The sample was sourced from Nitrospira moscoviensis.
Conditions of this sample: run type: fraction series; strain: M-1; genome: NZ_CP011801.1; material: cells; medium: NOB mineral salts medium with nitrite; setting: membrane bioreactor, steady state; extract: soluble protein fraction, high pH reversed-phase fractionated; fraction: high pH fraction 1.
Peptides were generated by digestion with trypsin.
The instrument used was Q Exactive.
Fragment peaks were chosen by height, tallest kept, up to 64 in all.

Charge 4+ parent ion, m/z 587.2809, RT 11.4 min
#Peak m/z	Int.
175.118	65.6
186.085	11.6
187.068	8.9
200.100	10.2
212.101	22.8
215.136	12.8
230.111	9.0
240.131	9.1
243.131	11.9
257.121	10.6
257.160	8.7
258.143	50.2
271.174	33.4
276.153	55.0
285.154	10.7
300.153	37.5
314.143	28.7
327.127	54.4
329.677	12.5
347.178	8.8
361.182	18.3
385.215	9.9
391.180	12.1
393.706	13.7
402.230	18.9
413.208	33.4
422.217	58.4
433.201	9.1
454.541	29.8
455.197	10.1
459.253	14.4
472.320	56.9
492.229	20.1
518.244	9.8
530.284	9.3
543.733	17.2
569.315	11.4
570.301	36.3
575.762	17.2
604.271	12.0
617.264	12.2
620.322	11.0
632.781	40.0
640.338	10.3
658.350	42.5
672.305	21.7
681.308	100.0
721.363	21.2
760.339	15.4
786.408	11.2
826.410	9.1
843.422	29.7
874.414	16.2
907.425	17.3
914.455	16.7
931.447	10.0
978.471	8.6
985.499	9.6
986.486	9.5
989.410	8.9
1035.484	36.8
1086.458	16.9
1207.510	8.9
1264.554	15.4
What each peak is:
* 186.085 = internal QG
* 187.068 = internal GE
* 200.100 = internal AQ
* 212.101 = internal PGG
* 230.111 = internal AAS
* 240.131 = internal AAP
* 257.121 = internal GAQ
* 258.143 = y2-H2O
* 271.174 = b3
* 276.153 = y2
* 285.154 = b7-H2O++
* 314.143 = internal GAQG
* 327.127 = internal PGGN[+0.9840]
* 329.677 = b8++
* 361.182 = y6++
* 391.180 = y3
* 393.706 = b9++
* 413.208 = b10-H2O++
* 422.217 = b10++
* 454.541 = y14+++
* 492.229 = y4
* 518.244 = y10++
* 530.284 = b6
* 575.762 = y11++
* 604.271 = y12++
* 620.322 = y5
* 632.781 = y13++
* 640.338 = b8-H2O
* 658.350 = b8
* 672.305 = y14-H2O++
* 681.308 = y14++
* 721.363 = y6
* 786.408 = b9
* 826.410 = b10-NH3
* 843.422 = b10
* 907.425 = y8
* 914.455 = b11
* 978.471 = y9
* 985.499 = b12
* 1035.484 = y10
* 1264.554 = y13
Sequence: KAASATGAQGAAPGGN[+0.9840]GAGETKTDEK, probability 0.99
PTMs: deamidation on N16 | Elemental formula: C94H156N30O40 | Calculated mass: 2345.1095 Da | Mass error: -6.4 ppm | Intensity explained: 69% | Bonds covered: 18 of 25 | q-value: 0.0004 | From protein: Chaperone protein DnaK (dnaK, A0A0K2GDF1) | Taxon: Nitrospira moscoviensis | Observed mass: 2345.094 Da | Residues the ladder does not order: K1-A3, S4-T6, G7-A8, G19-E20, E25-K26